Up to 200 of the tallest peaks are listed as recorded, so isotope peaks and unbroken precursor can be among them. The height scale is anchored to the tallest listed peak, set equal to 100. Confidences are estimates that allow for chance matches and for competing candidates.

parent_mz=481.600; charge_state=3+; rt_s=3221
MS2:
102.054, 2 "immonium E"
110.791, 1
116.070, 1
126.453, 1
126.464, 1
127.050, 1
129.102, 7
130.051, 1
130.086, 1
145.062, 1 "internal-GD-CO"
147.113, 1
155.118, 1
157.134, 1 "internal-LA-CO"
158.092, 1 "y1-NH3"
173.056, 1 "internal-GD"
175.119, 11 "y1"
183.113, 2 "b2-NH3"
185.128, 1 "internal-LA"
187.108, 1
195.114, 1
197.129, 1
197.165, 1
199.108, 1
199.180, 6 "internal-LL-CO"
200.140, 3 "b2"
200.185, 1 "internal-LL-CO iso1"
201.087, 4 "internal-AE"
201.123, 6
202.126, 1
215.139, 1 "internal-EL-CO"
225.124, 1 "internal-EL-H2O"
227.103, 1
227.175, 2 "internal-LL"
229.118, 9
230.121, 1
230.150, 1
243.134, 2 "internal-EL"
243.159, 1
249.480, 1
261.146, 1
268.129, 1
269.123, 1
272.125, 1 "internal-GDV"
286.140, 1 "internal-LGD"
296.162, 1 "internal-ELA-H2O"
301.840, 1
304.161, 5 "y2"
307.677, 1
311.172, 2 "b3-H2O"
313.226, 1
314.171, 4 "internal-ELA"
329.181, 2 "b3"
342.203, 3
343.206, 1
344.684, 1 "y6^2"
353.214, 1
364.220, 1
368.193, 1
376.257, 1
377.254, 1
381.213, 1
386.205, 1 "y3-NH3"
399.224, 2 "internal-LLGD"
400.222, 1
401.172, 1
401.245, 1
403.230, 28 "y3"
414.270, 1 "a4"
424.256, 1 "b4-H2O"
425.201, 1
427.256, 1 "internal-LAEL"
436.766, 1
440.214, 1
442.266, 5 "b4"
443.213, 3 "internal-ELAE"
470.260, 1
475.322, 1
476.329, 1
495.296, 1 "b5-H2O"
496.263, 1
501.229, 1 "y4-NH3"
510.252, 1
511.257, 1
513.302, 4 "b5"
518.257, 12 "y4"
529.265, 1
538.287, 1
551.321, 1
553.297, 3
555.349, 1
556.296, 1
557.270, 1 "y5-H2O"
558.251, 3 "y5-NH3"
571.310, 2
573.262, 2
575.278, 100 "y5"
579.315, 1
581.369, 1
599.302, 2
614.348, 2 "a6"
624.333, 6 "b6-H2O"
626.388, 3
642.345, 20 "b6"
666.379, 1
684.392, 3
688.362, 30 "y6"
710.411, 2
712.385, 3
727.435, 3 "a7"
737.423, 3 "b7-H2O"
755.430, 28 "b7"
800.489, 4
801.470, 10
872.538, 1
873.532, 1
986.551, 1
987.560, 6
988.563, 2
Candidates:
  AKELAELLGDVER: confident, 99%
Share of listed intensity explained: 74% | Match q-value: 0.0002 | Protein: ENTH domain-containing protein (SMACR_01405, A0A8S8ZQG7)
Probable co-eluting peptide: IDLLDAPEVVTKK, charge 3, m/z 480.95; its peaks: y1 147.113; b2 229.118; b3 342.203; y3 376.257; y4 475.322; y7 800.489; y9 986.551

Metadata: Organism: Sordaria macrospora. Recorded for this sample: strain: R19027 (wild type); genotype: wild type; genome: PRJNA391581; material: mycelium; time: 7 days; medium: BMM liquid medium; method: trypsin digestion, pH 8. The proteins underwent trypsin digestion.